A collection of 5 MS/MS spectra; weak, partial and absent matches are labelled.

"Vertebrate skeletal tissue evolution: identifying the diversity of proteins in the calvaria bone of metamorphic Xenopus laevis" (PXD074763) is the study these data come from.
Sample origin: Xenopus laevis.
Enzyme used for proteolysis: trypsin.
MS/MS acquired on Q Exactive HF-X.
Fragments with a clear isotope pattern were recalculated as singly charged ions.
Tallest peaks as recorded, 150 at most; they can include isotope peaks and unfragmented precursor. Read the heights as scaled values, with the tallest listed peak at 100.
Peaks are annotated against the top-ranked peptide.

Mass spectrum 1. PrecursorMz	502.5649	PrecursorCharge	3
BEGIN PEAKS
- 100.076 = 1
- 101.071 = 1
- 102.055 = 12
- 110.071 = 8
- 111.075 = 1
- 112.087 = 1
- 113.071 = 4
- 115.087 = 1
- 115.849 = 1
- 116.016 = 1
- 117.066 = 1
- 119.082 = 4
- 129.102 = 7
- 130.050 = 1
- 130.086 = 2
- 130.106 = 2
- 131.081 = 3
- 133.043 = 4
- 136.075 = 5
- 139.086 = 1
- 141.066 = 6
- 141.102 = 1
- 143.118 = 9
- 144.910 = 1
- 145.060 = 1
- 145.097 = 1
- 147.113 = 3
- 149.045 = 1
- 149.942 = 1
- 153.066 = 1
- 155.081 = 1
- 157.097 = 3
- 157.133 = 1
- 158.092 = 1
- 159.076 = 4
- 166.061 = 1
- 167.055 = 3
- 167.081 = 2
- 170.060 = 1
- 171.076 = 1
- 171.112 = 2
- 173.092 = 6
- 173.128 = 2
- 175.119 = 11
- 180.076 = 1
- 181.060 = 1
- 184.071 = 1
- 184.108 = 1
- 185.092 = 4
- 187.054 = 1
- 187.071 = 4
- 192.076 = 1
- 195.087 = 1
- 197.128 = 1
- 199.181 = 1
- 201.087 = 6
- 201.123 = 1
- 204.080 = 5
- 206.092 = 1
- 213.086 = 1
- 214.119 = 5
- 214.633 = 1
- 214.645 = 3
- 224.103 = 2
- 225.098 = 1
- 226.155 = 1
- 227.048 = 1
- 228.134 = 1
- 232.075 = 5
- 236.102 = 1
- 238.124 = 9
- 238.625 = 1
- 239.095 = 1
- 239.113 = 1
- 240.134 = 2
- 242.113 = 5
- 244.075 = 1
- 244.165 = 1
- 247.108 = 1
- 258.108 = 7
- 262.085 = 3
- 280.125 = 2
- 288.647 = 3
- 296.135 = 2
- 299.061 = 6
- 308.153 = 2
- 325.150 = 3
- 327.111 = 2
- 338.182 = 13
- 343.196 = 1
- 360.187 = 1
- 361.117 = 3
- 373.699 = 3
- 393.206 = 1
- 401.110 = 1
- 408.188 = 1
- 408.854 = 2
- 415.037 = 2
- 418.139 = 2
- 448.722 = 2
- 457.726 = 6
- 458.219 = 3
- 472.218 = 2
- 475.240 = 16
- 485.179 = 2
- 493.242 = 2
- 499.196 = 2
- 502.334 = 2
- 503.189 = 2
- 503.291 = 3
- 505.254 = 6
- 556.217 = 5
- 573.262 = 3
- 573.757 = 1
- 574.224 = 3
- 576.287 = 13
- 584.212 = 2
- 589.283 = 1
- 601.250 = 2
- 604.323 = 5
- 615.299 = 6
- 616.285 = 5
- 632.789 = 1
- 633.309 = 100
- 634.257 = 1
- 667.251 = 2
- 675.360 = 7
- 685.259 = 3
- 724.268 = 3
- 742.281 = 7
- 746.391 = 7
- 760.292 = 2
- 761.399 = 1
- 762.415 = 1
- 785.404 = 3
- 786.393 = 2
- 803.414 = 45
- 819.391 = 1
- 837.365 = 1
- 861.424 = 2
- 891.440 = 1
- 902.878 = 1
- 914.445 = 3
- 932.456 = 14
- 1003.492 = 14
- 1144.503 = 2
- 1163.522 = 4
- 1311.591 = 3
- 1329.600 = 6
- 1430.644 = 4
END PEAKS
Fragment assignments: 102.055 imm E, 110.071 imm H, 111.075 imm H isotope, 112.087 imm R-NH3, 131.081 a2, 133.043 imm C(cam), 136.075 imm Y, 141.066 b2-H2O, 143.118 internal GI-CO, 157.097 internal TT(-h2o)-CO, 158.092 y1-NH3, 159.076 b2, 167.081 internal TT(-h2o)-H2O, 171.112 internal GI, 173.092 internal AE-CO, 175.119 y1, 185.092 internal TT(-h2o), 187.071 internal EG, 201.087 internal AE, 204.080 internal C(cam)A-CO, 214.119 a3, 224.103 b3-H2O, 228.134 internal GIG, 232.075 internal C(cam)A, 238.124 y3++, 238.625 y3++ isotope, 239.113 internal TH, 242.113 b3, 244.075 internal TC(cam)-H2O, 258.108 internal AEG, 262.085 internal TC(cam), 288.647 y4++, 296.135 internal GTH, 308.153 y5-H2O++, 325.150 b4-H2O, 338.182 y2, 361.117 internal C(cam)AE, 373.699 y6++, 393.206 y7-H2O++, 418.139 internal C(cam)AEG, 457.726 y8-H2O++, 458.219 y3-NH3, 475.240 y3, 485.179 b5-H2O, 493.242 y9-H2O++, 556.217 b6-H2O, 573.262 y10-H2O++, 574.224 b6, 576.287 y4, 615.299 y5-H2O, 616.285 y5-NH3, 632.789 y11++, 633.309 y5, 685.259 b7-H2O, 742.281 b8-H2O, 746.391 y6, 760.292 b8, 785.404 y7-H2O, 786.393 y7-NH3, 803.414 y7, 914.445 y8-H2O, 932.456 y8, 1003.492 y9, 1163.522 y10, 1329.600 y12-H2O, 1430.644 y13-H2O
Call: GTT(-h2o)TC(cam)AEGIGTHYR (confidence 0.65); alternatively GT(-h2o)TTC(cam)AEGIGTHYR (confidence 0.15); alternatively GTTT(-h2o)C(cam)AEGIGTHYR (confidence 0.10)
Localization is not certain.
Organism: Xenopus laevis

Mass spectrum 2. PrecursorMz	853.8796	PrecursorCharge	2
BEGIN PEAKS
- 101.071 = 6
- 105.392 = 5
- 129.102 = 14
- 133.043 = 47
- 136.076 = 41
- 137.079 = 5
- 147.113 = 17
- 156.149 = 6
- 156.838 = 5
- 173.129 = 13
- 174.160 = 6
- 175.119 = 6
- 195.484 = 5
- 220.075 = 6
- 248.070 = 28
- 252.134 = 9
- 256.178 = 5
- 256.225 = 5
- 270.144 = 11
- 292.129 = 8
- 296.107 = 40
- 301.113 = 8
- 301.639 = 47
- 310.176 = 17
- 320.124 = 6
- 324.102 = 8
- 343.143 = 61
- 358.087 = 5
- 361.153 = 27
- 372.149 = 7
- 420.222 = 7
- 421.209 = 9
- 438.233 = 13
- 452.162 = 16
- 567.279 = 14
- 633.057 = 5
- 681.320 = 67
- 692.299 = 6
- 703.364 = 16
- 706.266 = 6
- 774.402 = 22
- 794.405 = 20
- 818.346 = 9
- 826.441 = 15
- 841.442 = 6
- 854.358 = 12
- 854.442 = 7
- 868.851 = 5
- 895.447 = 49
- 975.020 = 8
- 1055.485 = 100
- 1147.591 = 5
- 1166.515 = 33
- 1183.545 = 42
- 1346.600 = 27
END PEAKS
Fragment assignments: 101.071 imm Q, 129.102 y1-H2O, 133.043 imm C(cam), 136.076 imm Y, 137.079 imm Y isotope, 147.113 y1, 173.129 a2, 220.075 internal SC(cam)-CO, 248.070 internal SC(cam), 292.129 internal YQ, 296.107 internal C(cam)Y-CO, 310.176 y2, 324.102 internal C(cam)Y, 343.143 b3-H2O, 361.153 b3, 372.149 internal NEQ, 420.222 y3-H2O, 421.209 y3-NH3, 438.233 y3, 452.162 internal C(cam)YQ, 567.279 y4, 681.320 y5, 794.405 y6, 895.447 y7, 1055.485 y8, 1166.515 y9-NH3, 1183.545 y9, 1346.600 y10
Call: LSC(cam)YQC(cam)TINEQYK (confidence 0.99)
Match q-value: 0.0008; Organism: Xenopus laevis

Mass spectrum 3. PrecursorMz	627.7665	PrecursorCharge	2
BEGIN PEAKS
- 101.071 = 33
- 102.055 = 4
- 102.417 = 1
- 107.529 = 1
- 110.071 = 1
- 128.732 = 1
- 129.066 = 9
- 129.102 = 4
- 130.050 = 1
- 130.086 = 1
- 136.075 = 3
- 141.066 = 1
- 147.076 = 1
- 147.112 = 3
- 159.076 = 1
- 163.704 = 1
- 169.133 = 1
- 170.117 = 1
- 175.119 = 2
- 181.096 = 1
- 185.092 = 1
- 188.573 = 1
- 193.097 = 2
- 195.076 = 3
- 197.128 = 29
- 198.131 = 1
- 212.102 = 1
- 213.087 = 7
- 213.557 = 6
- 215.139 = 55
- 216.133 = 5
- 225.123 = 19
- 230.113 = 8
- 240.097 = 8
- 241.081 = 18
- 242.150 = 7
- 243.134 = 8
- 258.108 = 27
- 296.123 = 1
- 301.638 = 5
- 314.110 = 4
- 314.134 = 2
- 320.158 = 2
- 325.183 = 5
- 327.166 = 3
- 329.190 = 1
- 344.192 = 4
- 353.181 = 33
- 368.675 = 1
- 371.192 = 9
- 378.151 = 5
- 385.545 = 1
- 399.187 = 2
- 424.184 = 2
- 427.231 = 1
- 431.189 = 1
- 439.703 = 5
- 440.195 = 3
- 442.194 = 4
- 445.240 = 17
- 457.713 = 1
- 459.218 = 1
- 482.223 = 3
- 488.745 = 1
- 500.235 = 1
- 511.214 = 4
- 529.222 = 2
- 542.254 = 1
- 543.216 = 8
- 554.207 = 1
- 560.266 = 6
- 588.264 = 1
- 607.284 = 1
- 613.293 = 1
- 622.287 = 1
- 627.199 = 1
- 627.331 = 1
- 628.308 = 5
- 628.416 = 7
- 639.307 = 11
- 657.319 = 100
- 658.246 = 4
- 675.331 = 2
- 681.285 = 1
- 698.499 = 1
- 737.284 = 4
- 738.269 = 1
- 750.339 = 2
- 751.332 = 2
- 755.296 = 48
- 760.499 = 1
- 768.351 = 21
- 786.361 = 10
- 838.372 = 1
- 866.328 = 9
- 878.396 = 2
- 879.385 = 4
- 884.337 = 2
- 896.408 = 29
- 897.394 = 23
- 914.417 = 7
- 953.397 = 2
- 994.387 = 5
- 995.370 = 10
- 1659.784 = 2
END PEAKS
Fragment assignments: 101.071 imm Q, 102.055 a1, 129.102 y1-H2O, 130.086 y1-NH3, 147.112 y1, 185.092 internal PD-CO, 212.102 internal TQ-H2O, 213.087 internal PD, 215.139 a2, 216.133 y2-H3PO4, 225.123 b2-H2O, 230.113 internal TQ, 240.097 internal QE-H2O, 242.150 internal IQ, 243.134 b2, 258.108 internal QE, 296.123 internal PDT-H2O, 314.110 y2, 314.134 internal PDT, 344.192 y3-H3PO4, 353.181 b3-H2O, 371.192 b3, 378.151 y6++, 442.194 internal PDTQ, 445.240 y4-H3PO4, 457.713 y8-H3PO4++, 482.223 b4-H2O, 500.235 b4, 543.216 y4, 560.266 y5-H3PO4, 657.319 y6-H3PO4, 658.246 y5, 737.284 y6-H2O, 738.269 y6-NH3, 755.296 y6, 786.361 y7-H3PO4, 866.328 y7-H2O, 884.337 y7, 914.417 y8-H3PO4, 994.387 y8-H2O, 995.370 y8-NH3
Call: EIQEPDTQS(ph)K (confidence 0.99)
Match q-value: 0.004

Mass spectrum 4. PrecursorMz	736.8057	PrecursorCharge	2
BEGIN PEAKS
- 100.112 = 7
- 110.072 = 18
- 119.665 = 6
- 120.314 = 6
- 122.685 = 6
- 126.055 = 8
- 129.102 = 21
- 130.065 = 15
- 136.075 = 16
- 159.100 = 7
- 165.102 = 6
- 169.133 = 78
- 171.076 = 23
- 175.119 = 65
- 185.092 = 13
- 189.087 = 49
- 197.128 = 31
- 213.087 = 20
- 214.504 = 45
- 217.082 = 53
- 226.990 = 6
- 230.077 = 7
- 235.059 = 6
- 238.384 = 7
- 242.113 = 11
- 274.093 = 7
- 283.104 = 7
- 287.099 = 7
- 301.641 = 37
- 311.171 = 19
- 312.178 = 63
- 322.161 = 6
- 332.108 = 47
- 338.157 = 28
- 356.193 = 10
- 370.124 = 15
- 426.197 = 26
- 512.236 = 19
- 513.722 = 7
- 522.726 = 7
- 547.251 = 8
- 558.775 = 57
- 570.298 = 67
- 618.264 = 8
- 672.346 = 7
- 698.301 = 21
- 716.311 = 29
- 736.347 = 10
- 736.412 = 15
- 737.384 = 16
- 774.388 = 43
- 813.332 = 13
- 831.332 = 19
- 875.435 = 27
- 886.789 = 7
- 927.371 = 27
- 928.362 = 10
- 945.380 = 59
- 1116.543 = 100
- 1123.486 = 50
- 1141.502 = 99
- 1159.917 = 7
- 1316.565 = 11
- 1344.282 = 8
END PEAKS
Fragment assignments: 110.072 imm H, 169.133 internal PV-CO, 175.119 y1, 185.092 internal DP-CO, 189.087 a2, 197.128 internal PV, 213.087 internal DP, 217.082 b2, 230.077 internal ND, 287.099 internal NDG, 311.171 internal PVN, 312.178 y2, 332.108 b3, 426.197 internal DPVN, 512.236 y3-H2O, 513.722 y8-H2O++, 522.726 y8++, 698.301 y5-H2O, 716.311 y5, 813.332 y6-H2O, 831.332 y6, 927.371 y7-H2O, 928.362 y7-NH3, 945.380 y7, 1123.486 y9-H2O, 1141.502 y9
Call: SEDPVNDGEW(diox)HR (confidence 0.85)
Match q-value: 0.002

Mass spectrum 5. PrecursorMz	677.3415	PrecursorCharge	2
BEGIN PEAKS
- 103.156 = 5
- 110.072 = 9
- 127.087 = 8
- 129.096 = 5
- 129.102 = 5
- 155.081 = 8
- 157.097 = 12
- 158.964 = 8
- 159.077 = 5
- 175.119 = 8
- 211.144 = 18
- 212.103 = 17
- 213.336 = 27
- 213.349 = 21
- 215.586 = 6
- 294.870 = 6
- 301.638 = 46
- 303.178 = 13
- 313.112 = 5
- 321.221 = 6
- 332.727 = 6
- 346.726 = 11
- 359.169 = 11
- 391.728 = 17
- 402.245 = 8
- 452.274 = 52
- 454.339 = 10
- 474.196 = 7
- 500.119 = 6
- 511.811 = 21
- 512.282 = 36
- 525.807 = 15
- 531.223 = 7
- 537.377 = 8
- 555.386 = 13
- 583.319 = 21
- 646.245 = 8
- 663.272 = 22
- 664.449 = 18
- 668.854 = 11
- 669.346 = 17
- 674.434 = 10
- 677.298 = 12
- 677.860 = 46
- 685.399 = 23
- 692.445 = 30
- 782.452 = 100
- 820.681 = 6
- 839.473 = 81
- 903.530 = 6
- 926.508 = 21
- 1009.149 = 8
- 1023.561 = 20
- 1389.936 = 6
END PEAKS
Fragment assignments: 159.077 a2, 175.119 y1, 303.178 y3, 313.112 b4-H2O, 391.728 y8++, 402.245 y4, 512.282 y11++, 685.399 y7, 782.452 y8, 839.473 y9, 926.508 y10, 1023.561 y11
Call: GESGPSGPP(ox)GIVGAR (confidence 0.70)